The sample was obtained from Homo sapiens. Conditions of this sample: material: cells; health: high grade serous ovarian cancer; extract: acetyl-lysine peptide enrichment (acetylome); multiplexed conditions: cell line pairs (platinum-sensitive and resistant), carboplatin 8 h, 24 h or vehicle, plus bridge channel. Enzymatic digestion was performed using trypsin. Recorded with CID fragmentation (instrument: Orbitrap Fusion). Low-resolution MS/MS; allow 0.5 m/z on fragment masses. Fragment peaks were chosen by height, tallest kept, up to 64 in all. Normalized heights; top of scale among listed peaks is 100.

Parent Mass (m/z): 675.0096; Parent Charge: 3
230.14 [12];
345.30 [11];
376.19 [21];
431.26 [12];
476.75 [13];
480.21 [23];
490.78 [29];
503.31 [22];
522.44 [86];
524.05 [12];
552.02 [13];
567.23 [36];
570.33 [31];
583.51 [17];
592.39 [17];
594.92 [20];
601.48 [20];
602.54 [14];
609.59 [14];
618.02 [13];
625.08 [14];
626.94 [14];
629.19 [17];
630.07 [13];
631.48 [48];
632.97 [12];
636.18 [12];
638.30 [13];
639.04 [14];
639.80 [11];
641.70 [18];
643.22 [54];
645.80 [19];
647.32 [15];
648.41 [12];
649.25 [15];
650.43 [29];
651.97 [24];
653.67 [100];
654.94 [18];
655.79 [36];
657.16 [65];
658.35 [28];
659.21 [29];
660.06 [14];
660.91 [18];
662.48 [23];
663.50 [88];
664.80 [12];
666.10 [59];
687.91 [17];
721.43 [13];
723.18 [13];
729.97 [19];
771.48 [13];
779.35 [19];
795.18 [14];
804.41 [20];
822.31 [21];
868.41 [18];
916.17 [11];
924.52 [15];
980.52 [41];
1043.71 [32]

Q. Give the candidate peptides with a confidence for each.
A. [+229.1629]-SC[+57.0215]MLTGTPESVQSAK[+42.0106]R (0.99)

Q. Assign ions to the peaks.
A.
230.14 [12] ?;
345.30 [11] y2;
376.19 [21] ?;
431.26 [12] ?;
476.75 [13] ?;
480.21 [23] ?;
490.78 [29] ?;
503.31 [22] y4;
522.44 [86] y9(2+);
524.05 [12] ?;
552.02 [13] ?;
567.23 [36] ?;
570.33 [31] ?;
583.51 [17] ?;
592.39 [17] ?;
594.92 [20] ?;
601.48 [20] y11(2+);
602.54 [14] ?;
609.59 [14] ?;
618.02 [13] ?;
625.08 [14] ?;
626.94 [14] ?;
629.19 [17] ?;
630.07 [13] ?;
631.48 [48] y5;
632.97 [12] ?;
636.18 [12] ?;
638.30 [13] ?;
639.04 [14] ?;
639.80 [11] ?;
641.70 [18] ?;
643.22 [54] ?;
645.80 [19] ?;
647.32 [15] b10(2+);
648.41 [12] ?;
649.25 [15] ?;
650.43 [29] ?;
651.97 [24] y12(2+);
653.67 [100] ?;
654.94 [18] ?;
655.79 [36] ?;
657.16 [65] ?;
658.35 [28] ?;
659.21 [29] ?;
660.06 [14] ?;
660.91 [18] ?;
662.48 [23] ?;
663.50 [88] ?;
664.80 [12] ?;
666.10 [59] ?;
687.91 [17] ?;
721.43 [13] b4;
723.18 [13] ?;
729.97 [19] ?;
771.48 [13] ?;
779.35 [19] ?;
795.18 [14] ?;
804.41 [20] b13(2+) or b5-H2O;
822.31 [21] b5;
868.41 [18] ?;
916.17 [11] b15-H2O(2+);
924.52 [15] ?;
980.52 [41] b7;
1043.71 [32] y9

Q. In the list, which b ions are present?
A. b4, b5, b7 and b10.

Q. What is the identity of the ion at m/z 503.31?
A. The identity of the m/z 503.31 peak is y4: the last 4 residues (SAKR), charge 1+.